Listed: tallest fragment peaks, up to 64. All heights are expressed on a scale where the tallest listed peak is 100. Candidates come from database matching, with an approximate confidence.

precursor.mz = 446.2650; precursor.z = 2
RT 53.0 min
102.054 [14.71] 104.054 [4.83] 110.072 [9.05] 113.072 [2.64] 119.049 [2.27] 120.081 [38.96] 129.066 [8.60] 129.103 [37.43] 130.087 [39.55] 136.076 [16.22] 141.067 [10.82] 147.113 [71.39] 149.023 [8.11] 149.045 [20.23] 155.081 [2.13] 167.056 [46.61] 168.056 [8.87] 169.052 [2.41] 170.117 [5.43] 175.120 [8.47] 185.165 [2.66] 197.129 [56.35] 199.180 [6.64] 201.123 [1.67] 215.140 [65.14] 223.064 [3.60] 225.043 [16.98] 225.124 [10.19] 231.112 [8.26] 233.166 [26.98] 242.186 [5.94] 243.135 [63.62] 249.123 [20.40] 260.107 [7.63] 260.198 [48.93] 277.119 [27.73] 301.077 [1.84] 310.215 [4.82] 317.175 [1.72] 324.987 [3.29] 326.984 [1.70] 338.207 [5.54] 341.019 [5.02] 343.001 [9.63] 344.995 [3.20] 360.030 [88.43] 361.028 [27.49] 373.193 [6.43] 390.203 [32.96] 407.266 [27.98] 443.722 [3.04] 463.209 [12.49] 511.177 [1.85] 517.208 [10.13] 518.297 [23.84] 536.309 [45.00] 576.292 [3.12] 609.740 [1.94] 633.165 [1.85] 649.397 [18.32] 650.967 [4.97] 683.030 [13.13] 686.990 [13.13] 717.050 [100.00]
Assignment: ELIEFIK (confidence 99%)
Mods: none; Elemental formula: C43H70N8O12; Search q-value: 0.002; Observed mass: 890.515 Da; Residues the ladder does not order: E1-L2
Labelled peaks: a1 (102.05), imm F (120.08), y1-H2O (129.10), y1-NH3 (130.09), y1 (147.11), a2 (215.14), b2-H2O (225.12), y2-H2O (242.19), b2 (243.14), y2 (260.20), b3-H2O (338.21), internal-IEF (390.20), y3 (407.27), y4-H2O (518.30), y4 (536.31), y5 (649.40)

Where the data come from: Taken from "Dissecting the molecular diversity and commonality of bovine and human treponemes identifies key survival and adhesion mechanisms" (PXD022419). Conditions of this sample: material: cell pellet. Protein digestion was performed with trypsin. MS used: Q Exactive.